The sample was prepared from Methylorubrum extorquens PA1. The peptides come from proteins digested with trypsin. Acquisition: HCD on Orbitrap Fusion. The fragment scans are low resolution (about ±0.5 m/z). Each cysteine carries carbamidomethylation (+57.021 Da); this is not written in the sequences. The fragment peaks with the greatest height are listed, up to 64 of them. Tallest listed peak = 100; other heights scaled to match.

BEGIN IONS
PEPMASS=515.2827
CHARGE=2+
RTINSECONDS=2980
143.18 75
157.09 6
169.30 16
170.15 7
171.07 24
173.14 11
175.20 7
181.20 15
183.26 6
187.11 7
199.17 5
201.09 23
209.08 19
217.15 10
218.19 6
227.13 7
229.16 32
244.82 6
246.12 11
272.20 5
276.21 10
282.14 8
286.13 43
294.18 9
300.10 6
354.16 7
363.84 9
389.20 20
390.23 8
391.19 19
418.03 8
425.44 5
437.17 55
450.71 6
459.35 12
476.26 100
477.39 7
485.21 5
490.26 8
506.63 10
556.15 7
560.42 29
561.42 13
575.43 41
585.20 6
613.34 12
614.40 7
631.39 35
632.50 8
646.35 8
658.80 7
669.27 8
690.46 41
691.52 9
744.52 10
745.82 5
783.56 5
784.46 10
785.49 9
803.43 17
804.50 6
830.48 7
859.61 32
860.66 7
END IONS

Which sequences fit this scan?
EPLDVSLTR (confidence 99%)

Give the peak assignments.
y1	175.20
y2	276.21
y3	389.20
y4	476.26
y5	575.43
y6	690.46
y7	803.43
y8++	450.71
b2	227.13
y1-H2O	157.09
b2-H2O	209.08
b4-H2O	437.17
a2	199.17
a6	613.34
y4 M+1	477.39
y6 M+1	691.52
y7 M+1	804.50